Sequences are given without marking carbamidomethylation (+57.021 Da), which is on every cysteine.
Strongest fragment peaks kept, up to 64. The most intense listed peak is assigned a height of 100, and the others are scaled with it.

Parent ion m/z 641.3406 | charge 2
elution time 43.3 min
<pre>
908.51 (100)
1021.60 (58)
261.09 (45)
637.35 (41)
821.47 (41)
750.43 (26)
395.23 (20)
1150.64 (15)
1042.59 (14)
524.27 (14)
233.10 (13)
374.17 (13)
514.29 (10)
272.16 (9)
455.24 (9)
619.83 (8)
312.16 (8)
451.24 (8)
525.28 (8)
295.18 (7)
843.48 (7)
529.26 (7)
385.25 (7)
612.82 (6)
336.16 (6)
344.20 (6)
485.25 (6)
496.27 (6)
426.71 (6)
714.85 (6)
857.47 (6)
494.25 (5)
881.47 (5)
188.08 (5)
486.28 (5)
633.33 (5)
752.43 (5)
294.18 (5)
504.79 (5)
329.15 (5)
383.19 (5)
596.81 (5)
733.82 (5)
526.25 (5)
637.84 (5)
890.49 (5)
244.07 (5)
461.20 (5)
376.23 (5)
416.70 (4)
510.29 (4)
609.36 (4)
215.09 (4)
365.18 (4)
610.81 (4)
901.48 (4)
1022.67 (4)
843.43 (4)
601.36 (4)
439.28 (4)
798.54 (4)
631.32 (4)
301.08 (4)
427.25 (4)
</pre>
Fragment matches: 233.10: a2 | 261.09: b2 | 272.16: internal ISA | 294.18: y2 | 374.17: b3 | 395.23: y3 | 427.25: internal ALLE | 461.20: b4 | 524.27: y4 | 637.35: y5 | 750.43: y6 | 821.47: y7 | 890.49: y8-H2O | 908.51: y8 | 1021.60: y9 | 1150.64: y10
Interpretation: MEISALLETFK [99%]
Modifications: none | Share of listed intensity explained: 60% | Bonds covered: 9 of 10 | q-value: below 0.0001 | Protein: Acetolactate synthase small subunit (NU08_2232, A0A444VYS1) | Measured neutral mass: 1280.667 Da

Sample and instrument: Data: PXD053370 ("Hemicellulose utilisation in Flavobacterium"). Species of origin: Flavobacterium sp. F52. The sample: strain: DSM2064 (UW101); material: whole cells; medium: minimal A medium with xyloglucan. For digestion, trypsin was used. Spectrometer: Orbitrap Fusion.